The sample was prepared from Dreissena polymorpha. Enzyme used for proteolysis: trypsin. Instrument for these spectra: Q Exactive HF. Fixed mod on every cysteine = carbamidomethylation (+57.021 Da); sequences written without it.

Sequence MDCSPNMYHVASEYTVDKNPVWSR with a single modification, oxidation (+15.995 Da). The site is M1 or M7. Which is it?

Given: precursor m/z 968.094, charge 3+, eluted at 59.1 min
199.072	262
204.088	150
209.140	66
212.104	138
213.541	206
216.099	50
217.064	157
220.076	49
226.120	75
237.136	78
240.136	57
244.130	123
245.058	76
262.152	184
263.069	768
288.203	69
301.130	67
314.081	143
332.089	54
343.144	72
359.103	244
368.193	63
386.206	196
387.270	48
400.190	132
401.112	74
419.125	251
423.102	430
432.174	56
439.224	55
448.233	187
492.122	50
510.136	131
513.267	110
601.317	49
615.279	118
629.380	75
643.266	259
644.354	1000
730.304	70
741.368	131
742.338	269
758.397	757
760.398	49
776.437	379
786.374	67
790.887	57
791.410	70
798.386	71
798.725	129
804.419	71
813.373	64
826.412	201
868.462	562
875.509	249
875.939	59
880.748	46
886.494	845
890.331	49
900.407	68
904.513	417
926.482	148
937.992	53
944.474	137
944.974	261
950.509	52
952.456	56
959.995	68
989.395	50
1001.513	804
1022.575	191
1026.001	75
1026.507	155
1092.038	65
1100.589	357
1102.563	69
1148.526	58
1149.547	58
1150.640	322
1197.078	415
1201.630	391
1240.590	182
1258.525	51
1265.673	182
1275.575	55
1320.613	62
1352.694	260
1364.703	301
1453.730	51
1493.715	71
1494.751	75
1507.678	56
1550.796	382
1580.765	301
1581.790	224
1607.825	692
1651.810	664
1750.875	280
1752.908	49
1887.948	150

The site is M1, and the peptide is written M[+15.9949]DCSPNMYHVASEYTVDKNPVWSR. When tested against b_2 at 263.069, b_3 at 423.102 and y_20(2+) at 1197.078, the placement at M1 holds and the placement at M7 does not.

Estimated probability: 99%
Fragment annotation:
mz,ion
644.354,y_5
886.494,y_7
1001.513,y_8
263.069,b_2
758.397,y_6
1651.810,y_14
868.462,y_7-H2O
423.102,b_3
1197.078,y_20(2+)
1201.630,y_10
1100.589,y_9
1580.765,y_13
1364.703,y_11
1750.875,y_15
742.338,internal-PNMYHV
199.072,b_2-CH4SO
944.974,y_16(2+) 13C
643.266,internal-PNMYH
359.103,b_3-CH4SO
826.412,y_14(2+)
448.233,y_3
262.152,y_2
1240.590,y_21(2+)
1026.507,y_17(2+) 13C
1887.948,y_16
212.104,internal-PN
944.474,y_16(2+)
741.368,y_6-NH3
510.136,b_4
244.130,internal-DK
237.136,internal-HV
245.058,b_2-H2O
1026.001,y_17(2+)
343.144,internal-PNM
1493.715,y_12
301.130,internal-YH
209.140,internal-HV-CO
1320.613,y_22(2+)
875.939,y_15(2+)
1148.526,y_19(2+)
790.887,y_13(2+)
432.174,internal-MYH
492.122,b_4-H2O
601.317,y_10(2+)